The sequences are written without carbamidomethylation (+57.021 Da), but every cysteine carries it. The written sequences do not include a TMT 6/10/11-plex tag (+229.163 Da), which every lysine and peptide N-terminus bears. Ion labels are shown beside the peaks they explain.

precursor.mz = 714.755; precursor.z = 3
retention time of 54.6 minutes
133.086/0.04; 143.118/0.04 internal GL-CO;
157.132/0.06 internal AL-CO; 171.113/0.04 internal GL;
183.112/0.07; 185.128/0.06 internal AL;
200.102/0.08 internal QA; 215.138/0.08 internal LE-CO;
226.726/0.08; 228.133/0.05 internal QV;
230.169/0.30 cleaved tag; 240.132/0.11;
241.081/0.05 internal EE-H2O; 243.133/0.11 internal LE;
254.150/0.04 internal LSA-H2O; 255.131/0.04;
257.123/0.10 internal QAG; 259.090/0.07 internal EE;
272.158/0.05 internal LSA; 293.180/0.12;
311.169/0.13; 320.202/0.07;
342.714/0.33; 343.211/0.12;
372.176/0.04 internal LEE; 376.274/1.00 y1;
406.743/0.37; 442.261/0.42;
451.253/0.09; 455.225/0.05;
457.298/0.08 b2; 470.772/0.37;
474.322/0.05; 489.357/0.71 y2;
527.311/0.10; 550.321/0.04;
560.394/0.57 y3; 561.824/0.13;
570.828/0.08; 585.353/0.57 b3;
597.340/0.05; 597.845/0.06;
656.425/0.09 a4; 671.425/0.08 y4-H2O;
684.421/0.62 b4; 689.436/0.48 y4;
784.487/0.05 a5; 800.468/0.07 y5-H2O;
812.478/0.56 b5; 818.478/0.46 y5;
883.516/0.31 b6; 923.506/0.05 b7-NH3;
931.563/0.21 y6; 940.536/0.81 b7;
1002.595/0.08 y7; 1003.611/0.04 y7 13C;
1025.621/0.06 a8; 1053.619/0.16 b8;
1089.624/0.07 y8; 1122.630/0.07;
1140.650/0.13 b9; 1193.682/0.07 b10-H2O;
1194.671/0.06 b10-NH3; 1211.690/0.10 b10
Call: LNQVQAGLSALEEALK
How sure: 99%
Other candidates: none
Modifications: only the fixed ones
Chemical formula: C89[13C]8H166N22[15N]2O29
Monoisotopic mass: 2141.2462 Da
Bond coverage: 14 of 15
Measured neutral mass: 2141.243 Da

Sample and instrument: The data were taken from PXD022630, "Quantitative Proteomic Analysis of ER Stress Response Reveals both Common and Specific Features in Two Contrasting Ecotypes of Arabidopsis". The sample derives from Arabidopsis thaliana. Experimental condition: material: whole seedlings. The protease here was trypsin. Instrument = Q Exactive; fragmentation = HCD.